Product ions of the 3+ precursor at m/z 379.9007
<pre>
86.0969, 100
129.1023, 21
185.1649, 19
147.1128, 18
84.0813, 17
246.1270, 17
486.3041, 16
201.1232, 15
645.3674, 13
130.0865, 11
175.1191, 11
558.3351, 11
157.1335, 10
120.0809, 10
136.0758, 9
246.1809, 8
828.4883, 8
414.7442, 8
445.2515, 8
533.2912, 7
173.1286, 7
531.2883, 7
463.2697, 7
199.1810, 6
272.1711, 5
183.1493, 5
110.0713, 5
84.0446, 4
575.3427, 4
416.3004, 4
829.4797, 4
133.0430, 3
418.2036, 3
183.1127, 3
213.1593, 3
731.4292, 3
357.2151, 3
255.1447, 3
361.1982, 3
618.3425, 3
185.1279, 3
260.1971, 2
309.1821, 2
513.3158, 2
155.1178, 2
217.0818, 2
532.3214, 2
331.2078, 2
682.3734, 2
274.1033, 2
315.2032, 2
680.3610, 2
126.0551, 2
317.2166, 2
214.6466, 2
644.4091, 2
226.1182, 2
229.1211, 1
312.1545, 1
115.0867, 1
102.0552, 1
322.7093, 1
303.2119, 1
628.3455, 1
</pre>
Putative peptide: VLPPLKDEVK
How sure: 99%
Monoisotopic mass: 1136.6805 Da | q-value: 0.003 | From protein: Synembryn-A (DPMN_000684, A0A9D4MJH0) | Residues whose order the peaks leave open: V1-L2, K6-E8
Fragment matches:
mz,ion
84.0446,E-H2O immonium
84.0813,K-NH3 immonium
86.0969,L/I immonium
102.0552,E immonium
129.1023,y1-H2O
130.0865,y1-NH3
147.1128,y1
185.1649,a2
213.1593,b2
246.1809,y2
309.1821,y8+++
357.2151,y3-H2O
414.7442,y7++
463.2697,y8++
618.3425,y5
680.3610,internal-PPLKDE
682.3734,internal-PLKDEV
731.4292,y6
828.4883,y7

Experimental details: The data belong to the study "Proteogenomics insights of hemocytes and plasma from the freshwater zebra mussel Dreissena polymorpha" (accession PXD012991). Sample from Dreissena polymorpha. Protein digestion was performed with trypsin. The measurements were made on Q Exactive.